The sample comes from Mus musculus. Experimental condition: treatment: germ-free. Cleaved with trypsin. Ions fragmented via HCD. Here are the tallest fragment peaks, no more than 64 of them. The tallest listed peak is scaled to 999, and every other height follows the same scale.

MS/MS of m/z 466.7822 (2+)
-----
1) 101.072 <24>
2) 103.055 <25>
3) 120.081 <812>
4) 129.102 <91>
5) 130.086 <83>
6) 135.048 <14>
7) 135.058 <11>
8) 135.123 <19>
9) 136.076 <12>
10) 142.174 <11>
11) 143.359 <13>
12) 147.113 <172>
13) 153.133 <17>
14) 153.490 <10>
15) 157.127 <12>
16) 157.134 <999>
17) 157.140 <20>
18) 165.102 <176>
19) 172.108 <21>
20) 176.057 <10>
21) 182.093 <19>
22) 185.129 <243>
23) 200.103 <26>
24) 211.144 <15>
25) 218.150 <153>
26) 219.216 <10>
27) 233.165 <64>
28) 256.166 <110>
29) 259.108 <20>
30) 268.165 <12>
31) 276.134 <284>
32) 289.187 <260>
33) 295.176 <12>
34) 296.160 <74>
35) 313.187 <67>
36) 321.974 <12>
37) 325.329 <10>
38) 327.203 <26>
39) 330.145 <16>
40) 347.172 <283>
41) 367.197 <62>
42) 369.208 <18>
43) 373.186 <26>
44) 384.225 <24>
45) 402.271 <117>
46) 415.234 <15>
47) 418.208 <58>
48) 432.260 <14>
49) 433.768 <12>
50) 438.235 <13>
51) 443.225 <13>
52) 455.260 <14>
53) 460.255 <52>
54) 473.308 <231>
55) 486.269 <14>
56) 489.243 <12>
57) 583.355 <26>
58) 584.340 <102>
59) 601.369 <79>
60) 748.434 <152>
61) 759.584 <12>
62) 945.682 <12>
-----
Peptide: AIFQAIAAK [0.99]
Molecular formula: C44H73N11O11
Intensity explained: 83%
Measured neutral mass: 931.550 Da
Residues the ladder does not order: A1-I2
Marked peaks:
147.11  y1
218.15  y2
289.19  y3
402.27  y4
473.31  y5
601.37  y6
748.43  y7
185.13  b2
460.26  b4
129.10  y1-H2O
130.09  y1-NH3
584.34  y6-NH3
443.23  b4-NH3
157.13  a2
432.26  a4
172.11  internal QA-CO
200.10  internal QA
256.17  internal AIA
276.13  internal FQ
313.19  internal QAI
327.20  internal AIAA
347.17  internal FQA
384.23  internal QAIA
101.07  immonium Q
120.08  immonium F